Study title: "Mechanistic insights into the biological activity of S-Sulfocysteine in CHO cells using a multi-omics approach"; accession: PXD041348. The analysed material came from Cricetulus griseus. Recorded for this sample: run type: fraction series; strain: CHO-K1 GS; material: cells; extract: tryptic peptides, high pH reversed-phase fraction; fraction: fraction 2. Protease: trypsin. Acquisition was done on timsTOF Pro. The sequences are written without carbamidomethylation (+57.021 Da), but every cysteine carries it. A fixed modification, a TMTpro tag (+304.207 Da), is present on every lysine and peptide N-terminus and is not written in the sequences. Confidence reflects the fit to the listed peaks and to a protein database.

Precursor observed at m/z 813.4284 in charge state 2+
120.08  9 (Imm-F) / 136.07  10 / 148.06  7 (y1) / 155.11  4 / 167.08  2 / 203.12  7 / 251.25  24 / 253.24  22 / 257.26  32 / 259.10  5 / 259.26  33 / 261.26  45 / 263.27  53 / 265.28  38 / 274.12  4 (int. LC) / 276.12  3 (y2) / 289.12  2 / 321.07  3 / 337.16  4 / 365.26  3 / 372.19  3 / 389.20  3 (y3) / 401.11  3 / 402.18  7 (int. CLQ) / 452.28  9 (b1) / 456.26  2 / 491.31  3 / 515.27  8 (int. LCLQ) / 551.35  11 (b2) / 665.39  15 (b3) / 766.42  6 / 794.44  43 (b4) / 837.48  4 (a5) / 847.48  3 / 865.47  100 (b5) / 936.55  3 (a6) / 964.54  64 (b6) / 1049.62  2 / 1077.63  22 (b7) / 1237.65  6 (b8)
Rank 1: FVNEAVLCLQE
Conf.: high
Formula: C66[13C]7H117N15[15N]2O22S | Calculated monoisotopic mass: 1624.8455 Da | Matched intensity: 51% | Bonds covered: 10 of 10 | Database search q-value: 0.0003 | Organism: Cricetulus griseus | Neutral mass: 1624.842 Da | Residues whose order the peaks leave open: none